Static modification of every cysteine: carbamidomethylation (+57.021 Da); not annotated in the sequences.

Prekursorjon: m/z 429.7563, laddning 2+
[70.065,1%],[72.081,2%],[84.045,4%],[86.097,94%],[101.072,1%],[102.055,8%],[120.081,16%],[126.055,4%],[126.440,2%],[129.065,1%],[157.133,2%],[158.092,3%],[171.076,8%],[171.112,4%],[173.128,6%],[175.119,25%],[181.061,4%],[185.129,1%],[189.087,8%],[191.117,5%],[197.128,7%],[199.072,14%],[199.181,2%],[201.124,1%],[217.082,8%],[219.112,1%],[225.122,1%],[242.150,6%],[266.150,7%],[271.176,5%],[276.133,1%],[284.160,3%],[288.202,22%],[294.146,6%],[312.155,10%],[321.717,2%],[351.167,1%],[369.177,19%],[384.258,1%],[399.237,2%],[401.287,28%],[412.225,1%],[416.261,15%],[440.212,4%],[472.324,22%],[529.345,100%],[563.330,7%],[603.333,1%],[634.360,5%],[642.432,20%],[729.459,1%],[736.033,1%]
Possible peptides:
* DITAGILR (confidence 35%)
* TVEQLIR (confidence 25%)
More than one peptide fits the precursor and some of the fragments.
Measured neutral mass: 857.498 Da
Interpreted peaks for the leading candidate:
- 86.097: imm L/I
- 101.072: internal AG-CO
- 129.065: internal AG
- 158.092: y1-NH3
- 171.112: internal GI
- 175.119: y1
- 201.124: a2
- 242.150: internal AGI
- 271.176: y2-NH3
- 288.202: y2
- 312.155: b3-H2O
- 384.258: y3-NH3
- 401.287: y3
- 440.212: b5-H2O
- 529.345: y5

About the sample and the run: Species sampled: Sordaria macrospora. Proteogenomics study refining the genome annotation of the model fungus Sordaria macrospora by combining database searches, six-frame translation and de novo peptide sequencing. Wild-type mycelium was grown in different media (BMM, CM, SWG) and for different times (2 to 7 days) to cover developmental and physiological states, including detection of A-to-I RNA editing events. Conditions of this sample: strain: R19027 (wild type); genotype: wild type; genome: PRJNA391581; material: mycelium; time: 7 days; medium: BMM liquid medium; method: trypsin digestion, pH 8. Proteins were subjected to digestion with trypsin.